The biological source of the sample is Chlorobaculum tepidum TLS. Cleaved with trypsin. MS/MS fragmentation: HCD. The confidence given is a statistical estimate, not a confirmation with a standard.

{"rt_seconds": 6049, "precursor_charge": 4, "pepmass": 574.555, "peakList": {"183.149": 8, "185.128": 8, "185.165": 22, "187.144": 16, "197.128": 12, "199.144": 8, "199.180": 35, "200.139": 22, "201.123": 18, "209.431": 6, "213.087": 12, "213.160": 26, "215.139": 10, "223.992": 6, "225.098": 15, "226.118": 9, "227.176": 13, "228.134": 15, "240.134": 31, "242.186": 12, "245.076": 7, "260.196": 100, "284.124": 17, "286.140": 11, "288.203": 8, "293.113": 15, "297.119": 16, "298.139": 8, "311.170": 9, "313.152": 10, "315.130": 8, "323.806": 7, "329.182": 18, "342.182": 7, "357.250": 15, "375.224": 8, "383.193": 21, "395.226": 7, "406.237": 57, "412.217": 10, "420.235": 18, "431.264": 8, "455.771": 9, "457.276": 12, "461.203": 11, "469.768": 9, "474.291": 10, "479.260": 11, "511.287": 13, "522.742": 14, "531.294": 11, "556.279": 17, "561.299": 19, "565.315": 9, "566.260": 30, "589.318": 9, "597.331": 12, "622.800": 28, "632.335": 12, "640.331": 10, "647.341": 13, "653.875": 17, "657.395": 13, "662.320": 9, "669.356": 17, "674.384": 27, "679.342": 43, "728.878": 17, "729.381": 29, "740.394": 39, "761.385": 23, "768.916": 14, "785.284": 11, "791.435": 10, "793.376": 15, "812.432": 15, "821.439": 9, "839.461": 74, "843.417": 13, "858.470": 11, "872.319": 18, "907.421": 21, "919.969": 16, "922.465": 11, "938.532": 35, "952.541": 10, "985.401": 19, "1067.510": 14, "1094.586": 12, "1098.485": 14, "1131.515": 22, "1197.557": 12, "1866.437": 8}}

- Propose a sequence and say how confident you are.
  AKEKPDAVVLISHNGM[+15.9949]DVDIK (confidence 99%)

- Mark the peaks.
  y2 = 260.196, y3 = 375.224, y4 = 474.291, y5 = 589.318, y7 = 793.376, y8 = 907.421, y9²⁺ = 522.742, y10 = 1131.515, y10²⁺ = 566.260, y11²⁺ = 622.800, y12²⁺ = 679.342, y13²⁺ = 728.878, y17²⁺ = 919.969, b2 = 200.139, b3 = 329.182, b4 = 457.276, b6 = 669.356, b7 = 740.394, b8 = 839.461, b8²⁺ = 420.235, b9 = 938.532, b9²⁺ = 469.768, y2-H2O = 242.186, y7-CH4SO = 729.381, y8-CH4SO = 843.417, y10-CH4SO = 1067.510, y12-CH4SO²⁺ = 647.341, b3-H2O = 311.170, internal-PDA = 284.124, internal-DAV = 286.140, internal-PDAV = 383.193, internal-KPDA = 412.217

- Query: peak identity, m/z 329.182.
  Peak at m/z 329.182, assigned b3: the first 3 residues (AKE), charge 1+.

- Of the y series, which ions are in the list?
  y2, y3, y4, y5, y7, y8, y9, y10, y11, y12, y13 and y17.